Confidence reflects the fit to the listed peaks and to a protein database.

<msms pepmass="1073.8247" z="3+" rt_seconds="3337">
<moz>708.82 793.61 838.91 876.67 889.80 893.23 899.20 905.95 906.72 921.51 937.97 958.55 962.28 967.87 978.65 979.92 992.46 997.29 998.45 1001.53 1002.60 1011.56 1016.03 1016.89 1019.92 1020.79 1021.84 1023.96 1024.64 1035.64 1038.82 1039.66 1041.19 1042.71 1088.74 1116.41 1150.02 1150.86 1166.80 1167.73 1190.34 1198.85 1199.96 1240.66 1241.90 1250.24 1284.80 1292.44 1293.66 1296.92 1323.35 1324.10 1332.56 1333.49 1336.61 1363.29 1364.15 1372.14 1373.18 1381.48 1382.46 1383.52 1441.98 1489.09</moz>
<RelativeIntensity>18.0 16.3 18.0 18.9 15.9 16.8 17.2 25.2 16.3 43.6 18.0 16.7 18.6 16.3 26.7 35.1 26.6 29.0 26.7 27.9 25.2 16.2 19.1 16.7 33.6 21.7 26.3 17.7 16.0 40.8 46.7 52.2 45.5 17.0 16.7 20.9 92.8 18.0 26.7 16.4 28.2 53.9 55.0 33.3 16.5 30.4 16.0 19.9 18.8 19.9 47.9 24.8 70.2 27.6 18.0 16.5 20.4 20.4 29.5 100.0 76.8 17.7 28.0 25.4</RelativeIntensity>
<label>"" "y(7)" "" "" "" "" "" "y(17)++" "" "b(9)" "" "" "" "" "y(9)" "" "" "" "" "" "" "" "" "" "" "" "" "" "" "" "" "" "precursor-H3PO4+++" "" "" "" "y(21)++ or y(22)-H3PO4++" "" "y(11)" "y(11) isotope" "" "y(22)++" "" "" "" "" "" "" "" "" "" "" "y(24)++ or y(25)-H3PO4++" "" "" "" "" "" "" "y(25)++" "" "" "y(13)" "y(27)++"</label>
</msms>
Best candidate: GSVSQPS[Phospho]TPS[Phospho]PPKPTGIFQTSANSSFEPVK
ID confidence: 20%
Could also be: GSVS[Phospho]QPSTPS[Phospho]PPKPTGIFQTSANSSFEPVK, 15%; GSVSQPST[Phospho]PS[Phospho]PPKPTGIFQTSANSSFEPVK, 15%; GS[Phospho]VSQPSTPS[Phospho]PPKPTGIFQTSANSSFEPVK, 10%; something else, 40%

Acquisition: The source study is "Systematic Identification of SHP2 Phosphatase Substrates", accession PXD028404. The origin of the sample is Homo sapiens. Sample conditions: strain: HEK293 SHP2 knockout; material: cells; genotype: SHP2 C459S/D425A substrate-trapping mutant; treatment: EGF. The protease here was trypsin. The spectra come from LTQ Orbitrap Velos, and fragmentation was by CID. The fragment scans are low resolution (about ±0.5 m/z).